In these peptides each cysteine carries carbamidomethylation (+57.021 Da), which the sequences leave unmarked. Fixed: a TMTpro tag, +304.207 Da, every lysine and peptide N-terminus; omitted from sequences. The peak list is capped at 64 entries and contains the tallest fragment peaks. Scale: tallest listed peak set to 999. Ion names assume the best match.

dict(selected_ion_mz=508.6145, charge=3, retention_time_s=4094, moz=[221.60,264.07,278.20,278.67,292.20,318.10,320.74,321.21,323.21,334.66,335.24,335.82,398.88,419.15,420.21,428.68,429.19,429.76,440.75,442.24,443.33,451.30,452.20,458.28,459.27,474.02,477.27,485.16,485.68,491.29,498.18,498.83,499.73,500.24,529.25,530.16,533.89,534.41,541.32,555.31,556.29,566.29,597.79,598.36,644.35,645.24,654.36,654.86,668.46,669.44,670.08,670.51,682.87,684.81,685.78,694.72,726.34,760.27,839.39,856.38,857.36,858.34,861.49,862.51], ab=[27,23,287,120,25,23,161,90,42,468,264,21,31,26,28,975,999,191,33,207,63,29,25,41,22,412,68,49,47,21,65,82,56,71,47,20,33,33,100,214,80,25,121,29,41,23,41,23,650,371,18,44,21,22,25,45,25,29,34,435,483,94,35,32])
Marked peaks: y3 +PWR at 458.28, y4 +A at 529.25, y5 +D at 644.35, y7 +PD at 856.38, y7^2 at 429.19, b1 +H at 442.24, b2 +L at 555.31, b2^2 at 278.20, b3 +L at 668.46, b3^2 at 334.66, b5^2 +PD at 440.75, b1 iso1 at 443.33, y4 iso1 at 530.16, b2 iso1 at 556.29, b3 iso1 at 669.44
Call: HLLPDDAPWR
Conf.: 0.99
Close rivals: none found
Chemical formula: C64[13C]7H107N17[15N]2O18
Calculated mass: 1522.8217 Da
Error: -0.0 ppm
Share of listed intensity explained: 48%
Backbone bonds with an ion: 6 of 9
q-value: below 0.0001
Protein: Putative lipase/esterase (KY5_4260, A0A291QCH5)
Residues: 161-170
Organism: Streptomyces formicae
Precursor neutral mass: 1522.822 Da

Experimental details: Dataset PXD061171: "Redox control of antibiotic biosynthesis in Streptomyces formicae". The sample analysed here came from Streptomyces formicae. Sample conditions: material: whole-cell biomass; medium: SFM agar; time: 5 days growth. Proteins were subjected to digestion with trypsin. The peptide ions were fragmented by CID; the mass spectrometer was Orbitrap Eclipse. The fragment scans are low resolution (about ±0.5 m/z).